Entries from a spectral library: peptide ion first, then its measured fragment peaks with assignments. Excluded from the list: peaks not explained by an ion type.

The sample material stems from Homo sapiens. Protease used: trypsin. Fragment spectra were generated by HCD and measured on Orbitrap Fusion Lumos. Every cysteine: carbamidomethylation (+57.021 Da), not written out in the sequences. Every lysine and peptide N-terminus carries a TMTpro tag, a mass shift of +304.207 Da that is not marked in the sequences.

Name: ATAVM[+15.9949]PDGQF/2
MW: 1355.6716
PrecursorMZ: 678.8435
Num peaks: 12
270.108 12 int. PDG
276.134 11 y2-18
277.118 19 y2-17
376.251 12 b1
398.167 30 int. PDGQ
477.300 15 b2
548.337 58 b3
563.246 21 y5
619.410 12 a4
647.405 100 b4
730.442 40 b5-64
794.440 83 b5
Confidence: almost certain

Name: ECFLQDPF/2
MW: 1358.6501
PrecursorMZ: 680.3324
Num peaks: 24
120.081 15 immonium F
166.086 4 y1
185.092 13 int. DP-28
213.087 7 int. DP
216.098 1 int. QD-28
242.150 2 int. LQ
244.093 6 int. QD
263.139 100 y2
305.214 3 cleaved tag
357.177 2 int. LQD
360.155 2 y3-18
378.166 12 y3
406.262 3 a1
434.257 16 b1
566.293 4 a2
594.288 29 b2
713.361 17 a3
741.356 48 b3
826.444 8 a4
854.439 27 b4
954.503 4 a5
982.498 12 b5
1080.498 3 b6-17
1097.524 31 b6
Confidence: almost certain

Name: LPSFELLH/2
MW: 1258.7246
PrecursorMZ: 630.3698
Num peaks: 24
110.071 27 immonium H
120.081 12 immonium F
156.077 100 y1
251.150 7 y2-18
269.161 22 y2
277.118 5 int. FE
305.214 6 cleaved tag
382.245 3 y3
390.304 11 a1
418.299 62 b1
461.203 11 int. PSFE
574.287 8 int. PSFEL
584.373 9 b3-18
602.383 18 b3
687.370 4 int. PSFELL
721.457 5 a4
749.451 20 b4
842.439 7 y7
850.499 6 a5
878.493 70 b5
963.582 7 a6
991.577 39 b6
1076.665 2 a7
1104.658 11 b7
Confidence: almost certain

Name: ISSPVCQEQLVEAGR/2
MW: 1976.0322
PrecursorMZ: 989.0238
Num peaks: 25
175.119 9 y1
232.140 9 y2
303.177 21 y3
305.214 20 cleaved tag
390.304 29 a1
418.299 74 b1
432.220 18 y4
505.331 25 b2
531.288 9 y5
592.363 33 b3
644.372 9 y6
772.430 17 y7
788.484 23 b5
980.017 20 precursor-18(2+)
1029.532 11 y9
1076.573 12 b7
1189.562 26 y10
1205.610 11 b8
1288.633 9 y11
1333.677 13 b9
1385.689 77 y12
1446.759 11 b10
1472.715 39 y13
1559.747 100 y14
1674.876 7 b12
Confidence: almost certain

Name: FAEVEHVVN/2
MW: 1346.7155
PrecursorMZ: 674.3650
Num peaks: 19
110.071 46 immonium H
209.139 3 int. HV-28
237.134 5 int. HV
267.109 5 int. EH
366.177 3 int. VEH
424.288 2 a1
452.283 4 b1
468.256 3 y4
500.265 3 b6-18(2+)
509.270 78 b6(2+)
523.320 4 b2
558.804 12 b7(2+)
608.338 2 b8(2+)
652.363 20 b3
723.436 2 a4
751.431 19 b4
852.478 5 a5
880.473 100 b5
1017.532 4 b6
Confidence: almost certain